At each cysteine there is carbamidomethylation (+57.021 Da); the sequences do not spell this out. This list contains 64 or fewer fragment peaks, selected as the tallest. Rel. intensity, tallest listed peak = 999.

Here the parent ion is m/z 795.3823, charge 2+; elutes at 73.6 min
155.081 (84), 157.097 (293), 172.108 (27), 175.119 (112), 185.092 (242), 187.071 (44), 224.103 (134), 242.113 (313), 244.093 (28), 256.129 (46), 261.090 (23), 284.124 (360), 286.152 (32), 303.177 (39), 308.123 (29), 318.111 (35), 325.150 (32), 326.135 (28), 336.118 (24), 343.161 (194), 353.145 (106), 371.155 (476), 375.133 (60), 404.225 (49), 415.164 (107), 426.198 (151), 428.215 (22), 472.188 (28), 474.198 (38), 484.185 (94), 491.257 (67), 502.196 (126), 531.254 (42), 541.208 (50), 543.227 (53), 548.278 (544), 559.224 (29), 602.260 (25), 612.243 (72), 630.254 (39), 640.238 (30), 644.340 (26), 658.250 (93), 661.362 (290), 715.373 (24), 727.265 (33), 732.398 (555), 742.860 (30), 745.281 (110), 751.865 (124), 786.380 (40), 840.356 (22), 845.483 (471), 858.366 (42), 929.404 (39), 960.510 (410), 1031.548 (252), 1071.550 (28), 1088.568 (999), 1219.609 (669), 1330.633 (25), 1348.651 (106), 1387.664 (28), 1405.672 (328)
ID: SPGEMGADIAIGSTQR (0.99)
Elemental formula: C64H108N20O25S; Precursor error: -0.9 ppm; Explained intensity: 94%; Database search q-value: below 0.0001; Measured neutral mass: 1588.750 Da
Peak identities: {"y1": 175.12, "y2": 303.18, "y3": 404.23, "y4": 491.26, "y5": 548.28, "y6": 661.36, "y7": 732.40, "y8": 845.48, "y9": 960.51, "y10": 1031.55, "y11": 1088.57, "y12": 1219.61, "y13": 1348.65, "y14": 1405.67, "y15²⁺": 751.87, "b2": 185.09, "b3": 242.11, "b4": 371.16, "b5": 502.20, "b7": 630.25, "b8": 745.28, "b9": 858.37, "b10": 929.40, "y2-NH3": 286.15, "y5-NH3": 531.25, "y6-NH3": 644.34, "y7-NH3": 715.37, "y11-NH3": 1071.55, "y13-H2O": 1330.63, "y14-H2O": 1387.66, "y15-H2O²⁺": 742.86, "b3-H2O": 224.10, "b4-H2O": 353.15, "b5-H2O": 484.19, "b6-H2O": 541.21, "b7-H2O": 612.24, "b8-H2O": 727.27, "b9-H2O": 840.36, "a2": 157.10, "a4": 343.16, "a5": 474.20, "a7": 602.26, "precursor-H2O²⁺": 786.38, "int. PG": 155.08, "int. GE": 187.07, "int. GAD": 244.09, "int. EM": 261.09, "int. PGE": 284.12, "int. GEM": 318.11, "int. GEMG": 375.13, "int. PGEM": 415.16, "int. PGEMG": 472.19}

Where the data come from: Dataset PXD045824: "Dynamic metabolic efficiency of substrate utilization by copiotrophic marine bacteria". The study covers Alteromonas macleodii and Ruegeria pomeroyi DSS-3. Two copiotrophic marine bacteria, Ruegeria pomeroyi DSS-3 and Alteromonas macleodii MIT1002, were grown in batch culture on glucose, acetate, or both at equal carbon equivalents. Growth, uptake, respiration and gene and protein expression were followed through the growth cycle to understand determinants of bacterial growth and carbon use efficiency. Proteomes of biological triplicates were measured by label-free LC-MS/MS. Sample details: strain: DSS-3; material: cells; medium: acetate. The sample was digested using trypsin. MS used: Orbitrap Fusion.